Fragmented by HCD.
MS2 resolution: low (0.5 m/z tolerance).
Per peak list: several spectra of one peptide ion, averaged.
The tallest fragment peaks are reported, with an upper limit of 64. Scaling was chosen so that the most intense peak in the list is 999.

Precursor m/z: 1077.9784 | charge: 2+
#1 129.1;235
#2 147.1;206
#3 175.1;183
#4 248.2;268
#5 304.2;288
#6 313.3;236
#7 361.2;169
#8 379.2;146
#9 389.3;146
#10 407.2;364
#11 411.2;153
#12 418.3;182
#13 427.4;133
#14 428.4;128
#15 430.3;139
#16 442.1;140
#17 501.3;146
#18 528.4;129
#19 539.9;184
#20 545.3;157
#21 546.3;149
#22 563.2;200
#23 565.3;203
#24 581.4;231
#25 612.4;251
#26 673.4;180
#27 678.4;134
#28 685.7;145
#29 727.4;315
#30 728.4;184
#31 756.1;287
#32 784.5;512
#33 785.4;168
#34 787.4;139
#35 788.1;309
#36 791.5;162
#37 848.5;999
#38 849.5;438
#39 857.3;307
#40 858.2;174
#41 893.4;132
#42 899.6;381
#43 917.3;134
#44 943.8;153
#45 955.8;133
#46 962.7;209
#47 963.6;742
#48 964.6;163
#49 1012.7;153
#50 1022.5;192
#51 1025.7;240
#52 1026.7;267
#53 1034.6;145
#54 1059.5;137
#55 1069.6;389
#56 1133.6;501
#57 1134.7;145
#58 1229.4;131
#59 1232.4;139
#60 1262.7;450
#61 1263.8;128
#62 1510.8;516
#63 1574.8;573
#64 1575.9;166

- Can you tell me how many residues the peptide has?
  Length: 21 residues.

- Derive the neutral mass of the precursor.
  Evaluating 2 × (m/z − 1.00728) gives 2153.942 Da.

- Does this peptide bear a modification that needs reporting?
  Yes, it has oxidation on M17.

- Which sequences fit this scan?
  SSFGSDPSQEGIDGPEM[Oxidation]AVTK
Certainty: very high

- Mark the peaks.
  248.2	y2
418.3	y4
565.3	y5
791.5	y7
848.5	y8
963.6	y9
1133.6	y11
1262.7	y12
1574.8	y15
788.1	y15++
1034.6	y20++
175.1	b2
379.2	b4
581.4	b6
678.4	b7
893.4	b9
1022.5	b10
129.1	y1-H2O
1059.5	y10-NH3
304.2	b3-H2O
361.2	b4-H2O
563.2	b6-H2O
147.1	y1 or a2
849.5	y8 isotope
964.6	y9 isotope
1134.7	y11 isotope
1263.8	y12 isotope
1575.9	y15 isotope

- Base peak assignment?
  At m/z 848.5: y8, corresponding to the last 8 residues (GPEMAVTK), charge 1+.

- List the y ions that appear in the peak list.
  y2, y4, y5, y7, y8, y9, y11, y12, y15 and y20.